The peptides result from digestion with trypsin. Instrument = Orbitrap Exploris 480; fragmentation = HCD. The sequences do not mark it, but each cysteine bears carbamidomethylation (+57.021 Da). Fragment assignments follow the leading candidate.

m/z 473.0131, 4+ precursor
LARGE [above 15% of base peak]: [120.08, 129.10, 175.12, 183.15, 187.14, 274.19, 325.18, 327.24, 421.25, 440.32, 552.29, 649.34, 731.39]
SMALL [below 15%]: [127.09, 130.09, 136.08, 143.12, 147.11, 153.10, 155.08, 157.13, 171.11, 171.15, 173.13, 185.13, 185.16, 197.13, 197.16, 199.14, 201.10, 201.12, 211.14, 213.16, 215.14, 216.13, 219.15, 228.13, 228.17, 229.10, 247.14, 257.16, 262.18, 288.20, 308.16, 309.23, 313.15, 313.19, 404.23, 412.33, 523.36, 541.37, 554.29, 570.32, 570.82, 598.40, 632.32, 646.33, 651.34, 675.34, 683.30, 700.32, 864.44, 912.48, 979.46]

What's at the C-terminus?
Arginine [R].

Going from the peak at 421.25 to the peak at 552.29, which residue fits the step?
Gap: 131.04 | Match: methionine (M) | Residue mass: 131.04

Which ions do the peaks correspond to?
175.12  y1 +R
274.19  y2 +V
421.25  y3 +F
552.29  y4 +M
649.34  y5 +P
325.18  y5^2
864.44  y7 +NT
979.46  y8 +D
646.33  y11^2 +PSK
228.17  b2 +KV
327.24  b3 +V
440.32  b4 +L
541.37  b5 +T
570.32  b11^2
257.16  y2-NH3
404.23  y3-NH3
632.32  y5-NH3
211.14  b2-NH3
309.23  b3-H2O
262.18  b5-H2O^2
412.33  a4
127.09  internal GP-CO
155.08  internal GP
171.15  internal VV-CO
185.16  internal VL-CO
187.14  internal LT-CO
197.13  internal LT-H2O
199.14  internal VV
201.10  internal PM-CO
213.16  internal VL
215.14  internal LT
216.13  internal SK
219.15  internal FV-CO
229.10  internal PM
247.14  internal FV
313.15  internal NTP
313.19  internal PSK
120.08  F immonium
570.82  b11^2 13C

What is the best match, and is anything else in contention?
KVVLTGPSKDNTPMFVR
How sure: 99%
Other possibilities: -

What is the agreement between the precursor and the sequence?
By calculation the m/z is 473.0133, which means an error of -0.4 ppm.

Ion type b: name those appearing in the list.
b2, b3, b4, b5 and b11.

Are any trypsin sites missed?
The peptide has 2, after K1 and K9.